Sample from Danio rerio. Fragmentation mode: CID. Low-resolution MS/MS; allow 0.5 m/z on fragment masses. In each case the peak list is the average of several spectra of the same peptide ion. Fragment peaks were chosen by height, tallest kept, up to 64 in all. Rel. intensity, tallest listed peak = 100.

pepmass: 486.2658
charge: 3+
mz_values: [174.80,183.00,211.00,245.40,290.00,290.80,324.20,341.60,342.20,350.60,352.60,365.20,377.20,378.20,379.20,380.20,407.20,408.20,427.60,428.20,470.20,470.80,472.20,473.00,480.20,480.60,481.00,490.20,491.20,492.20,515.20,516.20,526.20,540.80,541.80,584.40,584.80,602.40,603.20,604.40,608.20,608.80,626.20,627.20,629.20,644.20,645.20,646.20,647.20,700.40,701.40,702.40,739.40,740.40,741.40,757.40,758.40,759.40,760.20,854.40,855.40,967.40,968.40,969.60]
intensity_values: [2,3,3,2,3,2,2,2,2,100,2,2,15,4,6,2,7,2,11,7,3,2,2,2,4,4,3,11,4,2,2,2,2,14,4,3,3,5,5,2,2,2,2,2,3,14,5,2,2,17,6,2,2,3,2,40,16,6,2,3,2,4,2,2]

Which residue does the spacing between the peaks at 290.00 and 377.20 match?
The residue mass of serine (S) is 87.03, which matches the gap of 87.20.

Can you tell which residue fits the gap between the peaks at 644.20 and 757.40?
The step is 113.20; leucine or isoleucine (L/I) has residue mass 113.08 and matches it.

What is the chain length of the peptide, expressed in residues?
12 residues in total.

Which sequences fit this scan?
1) LQC[Carbamidomethyl]LEIPILSDR (confidence 99%)

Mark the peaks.
  350.60 y6++
  757.40 b6
  700.40 y6
  758.40 b6 isotope
  377.20 y3
  540.80 b9++
  644.20 b5
  427.60 b7++
  490.20 y4
  407.20 y7++
  701.40 y6 isotope
  379.20 b6++
  645.20 b5 isotope
  491.20 y4 isotope
  967.40 b8
  378.20 y3 isotope
  290.00 y2
  584.40 b10++
  854.40 b7
  968.40 b8 isotope
  855.40 b7 isotope

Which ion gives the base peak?
What appears at m/z 350.60 is y6++, namely the last 6 residues (PILSDR), charge 2+.